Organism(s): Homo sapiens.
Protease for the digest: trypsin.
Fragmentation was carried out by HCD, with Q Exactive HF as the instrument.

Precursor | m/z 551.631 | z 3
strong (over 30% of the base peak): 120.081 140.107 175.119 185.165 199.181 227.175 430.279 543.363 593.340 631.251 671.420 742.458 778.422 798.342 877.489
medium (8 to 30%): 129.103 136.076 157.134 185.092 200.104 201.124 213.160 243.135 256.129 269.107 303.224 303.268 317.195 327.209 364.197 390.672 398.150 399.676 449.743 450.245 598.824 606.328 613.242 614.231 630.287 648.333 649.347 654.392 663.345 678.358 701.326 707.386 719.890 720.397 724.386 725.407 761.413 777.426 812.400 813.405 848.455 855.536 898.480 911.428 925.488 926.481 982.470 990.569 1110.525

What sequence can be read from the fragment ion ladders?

The precursor's neutral mass is 1651.871 Da, given m/z 551.631 and charge 3+.

y series, read from the C-terminus, starting from water plus a proton (19.018):
y1 175.119: +156.101 = R
y3 317.195: +142.076 = tentatively A + A
y4 430.279: +113.084 = L/I
y5 543.363: +113.084 = L/I
y6 671.420: +128.057 = Q
y7 742.458: +71.038 = A
y8 855.536: +113.078 = L/I
MH+ - last y ion: 797.34 = a gap that this step does not resolve

b series, N-terminal residue first, counted from a proton (1.007):
b2 269.107: +268.100 = a mass that would fit H + M
b3 398.150: +129.043 = E
b5 614.231: +216.081 = a mass that would fit C + L/I, or D + T, or E + S
b? 798.342: +184.111 = a mass that would fit A + L/I
b? 911.428: +113.086 = L/I
b? 982.470: +71.042 = A
b? 1110.525: +128.055 = Q

These singly charged ions give only part of the sequence: [268.100]E[216.081][184.111]LAQLL[142.076]R. L is written for L/I.

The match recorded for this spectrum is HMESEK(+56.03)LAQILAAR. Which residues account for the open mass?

268.100 Da is HM, whose residues add up to 268.099.
216.081 Da is SE, whose residues add up to 216.075.
184.111 Da is K(+56.03), whose residues add up to 184.121.
142.076 Da is AA, whose residues add up to 142.074.
The whole peptide comes to 1651.872 Da, against 1651.871 measured.

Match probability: 90%
Identified fragments:
y1: 175.119
y3: 317.195
y4: 430.279
y5: 543.363
y6: 671.420
y7: 742.458
y8: 855.536
b2: 269.107
b3: 398.150
b5: 614.231
b6: 798.342
b6++: 399.676
b7: 911.428
b8: 982.470
b9: 1110.525
y6-NH3: 654.392
b6-H2O++: 390.672